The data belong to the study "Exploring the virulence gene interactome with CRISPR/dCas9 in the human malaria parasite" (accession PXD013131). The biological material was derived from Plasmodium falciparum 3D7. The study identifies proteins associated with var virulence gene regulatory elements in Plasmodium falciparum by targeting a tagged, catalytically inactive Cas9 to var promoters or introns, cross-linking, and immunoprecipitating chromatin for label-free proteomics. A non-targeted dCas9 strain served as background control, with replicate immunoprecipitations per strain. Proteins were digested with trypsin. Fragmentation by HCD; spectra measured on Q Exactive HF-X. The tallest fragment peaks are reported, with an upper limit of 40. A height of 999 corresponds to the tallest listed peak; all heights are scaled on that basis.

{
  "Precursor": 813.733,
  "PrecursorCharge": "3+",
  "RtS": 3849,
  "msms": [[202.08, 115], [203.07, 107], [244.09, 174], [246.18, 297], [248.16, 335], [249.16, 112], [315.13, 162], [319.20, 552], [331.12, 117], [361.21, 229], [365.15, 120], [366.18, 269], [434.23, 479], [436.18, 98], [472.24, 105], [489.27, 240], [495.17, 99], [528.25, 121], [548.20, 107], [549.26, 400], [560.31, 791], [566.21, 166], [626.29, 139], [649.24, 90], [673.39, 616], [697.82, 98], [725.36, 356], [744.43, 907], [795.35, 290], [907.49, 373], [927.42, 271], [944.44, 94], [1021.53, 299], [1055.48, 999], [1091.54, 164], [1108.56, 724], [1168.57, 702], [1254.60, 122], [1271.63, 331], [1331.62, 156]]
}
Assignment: IDHPYVSDQLYSNYAIAQDVK - very high, 99%
Molecular formula: C110H163N27O36; Calculated monoisotopic mass: 2438.1754 Da; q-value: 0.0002; Observed mass: 2438.177 Da; Order not fixed by the main ion series: I1-H3, P4-Y5, S7-D8, V20-K21
Labelled peaks: {"b9": 1055.48, "y7": 744.43, "y5": 560.31, "y10": 1108.56, "b10": 1168.57, "y6": 673.39, "y8": 907.49, "b6": 725.36, "y11": 1271.63, "y9": 1021.53, "y2": 246.18, "b8": 927.42, "b3": 366.18, "y4": 489.27, "y3": 361.21, "int DQ": 244.09, "y10-NH3": 1091.54, "int AQD": 315.13, "b11": 1331.62, "b5": 626.29, "y11-NH3": 1254.60, "b9++": 528.25, "int YSN": 365.15, "int SDQ": 331.12, "int SN": 202.08, "int SD": 203.07, "y4-NH3": 472.24, "int SNYA": 436.18}